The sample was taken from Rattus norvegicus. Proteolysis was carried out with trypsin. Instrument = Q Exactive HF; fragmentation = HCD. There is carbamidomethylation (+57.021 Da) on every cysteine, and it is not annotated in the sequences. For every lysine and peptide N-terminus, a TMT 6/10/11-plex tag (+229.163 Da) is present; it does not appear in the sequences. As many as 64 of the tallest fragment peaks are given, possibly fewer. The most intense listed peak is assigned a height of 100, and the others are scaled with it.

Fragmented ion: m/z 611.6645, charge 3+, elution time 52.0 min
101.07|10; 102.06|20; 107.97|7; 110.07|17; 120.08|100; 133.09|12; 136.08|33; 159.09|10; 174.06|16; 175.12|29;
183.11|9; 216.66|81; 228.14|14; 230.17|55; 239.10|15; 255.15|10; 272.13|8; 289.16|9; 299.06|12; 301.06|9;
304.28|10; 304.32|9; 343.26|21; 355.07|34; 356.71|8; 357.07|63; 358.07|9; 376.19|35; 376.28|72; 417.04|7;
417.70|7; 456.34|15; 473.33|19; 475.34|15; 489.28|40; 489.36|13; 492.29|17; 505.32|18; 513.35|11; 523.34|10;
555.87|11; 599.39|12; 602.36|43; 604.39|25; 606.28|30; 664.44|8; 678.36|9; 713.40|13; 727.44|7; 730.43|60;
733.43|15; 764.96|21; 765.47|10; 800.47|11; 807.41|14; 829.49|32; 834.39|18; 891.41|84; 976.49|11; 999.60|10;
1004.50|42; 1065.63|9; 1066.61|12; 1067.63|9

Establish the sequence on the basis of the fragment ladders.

Precursor neutral mass is 1831.972 Da (m/z 611.6645, charge state 3+).

From the C-terminus, the y series, with water plus one proton (19.018) as its origin:
y1 175.12: +156.10 = R
y2 289.16: +114.04 = N
y3 376.19: +87.03 = S
y4 489.28: +113.09 = L/I
y5 602.36: +113.08 = L/I
y6 730.43: +128.07 = Q
y7 829.49: +99.06 = V
y9 999.60: +170.11 = maybe A + V, or G + L/I; order not shown
From the final y ion to the full peptide (MH+): 833.38 = a stretch of undetermined residues

Take a proton (1.007) as the start and read the b series from the N-terminus:
b ion 606.28: +605.27 = a stretch of undetermined residues
b ion 834.39: +228.11 = maybe D + L/I, or E + V, or M + P; order not shown
b ion 891.41: +57.02 = G
b ion 1004.50: +113.09 = L/I

Putting the steps together: <605.27><228.11>GLVQLLSNR. This is not a full sequence. Mass does not tell L from I, so L stands for either.

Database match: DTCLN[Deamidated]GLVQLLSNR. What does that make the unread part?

605.27 = [TMT6plex]-DTC[Carbamidomethyl] (calculated 605.268)
228.11 = LN[Deamidated] (calculated 228.111)
Peptide mass: 1831.966 Da (calculated).

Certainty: 98%
Matched peaks: 101.07 immonium Q | 175.12 y1 | 230.17 whole tag | 272.13 y2-NH3 | 289.16 y2 | 356.71 y6-H2O^2 | 376.19 y3 | 489.28 y4 | 602.36 y5 | 606.28 b3 | 713.40 y6-NH3 | 730.43 y6 | 829.49 y7 | 834.39 b5 | 891.41 b6 | 976.49 a7 | 999.60 y9 | 1004.50 b7